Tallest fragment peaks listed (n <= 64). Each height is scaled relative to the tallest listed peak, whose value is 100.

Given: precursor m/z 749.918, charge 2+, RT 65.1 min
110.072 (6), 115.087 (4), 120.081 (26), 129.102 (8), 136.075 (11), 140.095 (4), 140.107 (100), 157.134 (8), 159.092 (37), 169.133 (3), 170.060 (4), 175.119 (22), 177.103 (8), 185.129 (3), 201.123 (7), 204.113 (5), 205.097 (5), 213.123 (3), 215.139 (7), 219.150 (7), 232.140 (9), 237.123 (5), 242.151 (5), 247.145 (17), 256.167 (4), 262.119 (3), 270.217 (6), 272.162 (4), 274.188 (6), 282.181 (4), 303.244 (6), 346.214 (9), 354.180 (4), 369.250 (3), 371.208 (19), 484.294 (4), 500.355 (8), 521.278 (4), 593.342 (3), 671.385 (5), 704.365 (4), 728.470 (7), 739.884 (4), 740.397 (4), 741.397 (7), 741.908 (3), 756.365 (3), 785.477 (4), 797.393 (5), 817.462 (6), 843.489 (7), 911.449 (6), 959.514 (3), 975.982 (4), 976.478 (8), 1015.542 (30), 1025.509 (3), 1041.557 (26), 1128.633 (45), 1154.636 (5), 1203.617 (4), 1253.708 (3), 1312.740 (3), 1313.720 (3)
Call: WK(prop)LGDDIDLIVR - 90%
Modifications: propionylation on K2 | Protein: Eukaryotic translation initiation factor 3 subunit D (EIF3D, O15371) | Position in protein: 363-374 | Precursor neutral mass: 1497.821 Da | Order not fixed by the main ion series: G4-D5, I7-D8
Assignments: 175.119 (y1), 274.188 (y2), 500.355 (y4), 728.470 (y6), 843.489 (y7), 1015.542 (y9), 1128.633 (y10), 1312.740 (y11), 371.208 (b2), 484.294 (b3), 354.180 (b2-NH3), 741.397 (prec-NH3++), 159.092 (Imm-W)

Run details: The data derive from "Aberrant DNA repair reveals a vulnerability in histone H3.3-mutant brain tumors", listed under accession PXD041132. Source species: Homo sapiens. Sample details: strain: U2OS; material: cells (histone gel bands from total extract). The peptides come from proteins digested with trypsin. Instrument: Q Exactive HF (fragmentation by HCD).